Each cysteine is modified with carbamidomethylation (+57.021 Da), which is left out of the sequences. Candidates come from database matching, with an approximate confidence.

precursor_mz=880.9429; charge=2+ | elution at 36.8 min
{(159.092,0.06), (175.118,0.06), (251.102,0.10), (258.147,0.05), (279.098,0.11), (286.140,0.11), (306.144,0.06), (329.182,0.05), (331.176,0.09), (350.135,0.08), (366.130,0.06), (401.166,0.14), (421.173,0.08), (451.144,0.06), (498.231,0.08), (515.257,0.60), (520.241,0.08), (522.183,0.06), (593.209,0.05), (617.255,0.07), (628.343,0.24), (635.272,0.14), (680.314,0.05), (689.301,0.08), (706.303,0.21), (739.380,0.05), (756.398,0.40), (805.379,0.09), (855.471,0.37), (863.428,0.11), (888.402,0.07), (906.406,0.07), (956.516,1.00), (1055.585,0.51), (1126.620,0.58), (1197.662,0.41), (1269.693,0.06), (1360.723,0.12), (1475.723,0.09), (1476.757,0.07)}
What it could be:
  DGIDYAAVTVQLPGGER | high
Modified residues: none
Formula: C76H121N21O27
Share of listed intensity explained: 85%
Precursor neutral mass: 1759.871 Da
Fragment annotation: [(956.516, "y9+"), (515.257, "y5+"), (1126.620, "y11+"), (1055.585, "y10+"), (1197.662, "y12+"), (756.398, "y7+"), (855.471, "y8+"), (628.343, "y6+"), (706.303, "b7+"), (635.272, "b6+"), (401.166, "b4+"), (1360.723, "y13+"), (279.098, "internal-DY"), (286.140, "b3+"), (251.102, "internal-DY-CO"), (805.379, "b8+"), (350.135, "internal-DYA"), (498.231, "y5-NH3+"), (421.173, "internal-DYAA"), (617.255, "b6-H2O+"), (888.402, "b9-H2O+"), (175.118, "y1+"), (306.144, "internal-YAA"), (258.147, "a3+"), (329.182, "internal-TVQ"), (739.380, "y7-NH3+")]

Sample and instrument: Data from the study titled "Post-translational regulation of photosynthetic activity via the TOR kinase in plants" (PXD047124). Sample: Nicotiana benthamiana. Conditions of this sample: material: leaf; treatment: biotin labelling; time: 2 h; extract: streptavidin enrichment of biotinylated proteins. Digested with trypsin. Recorded with HCD fragmentation (instrument: Q Exactive).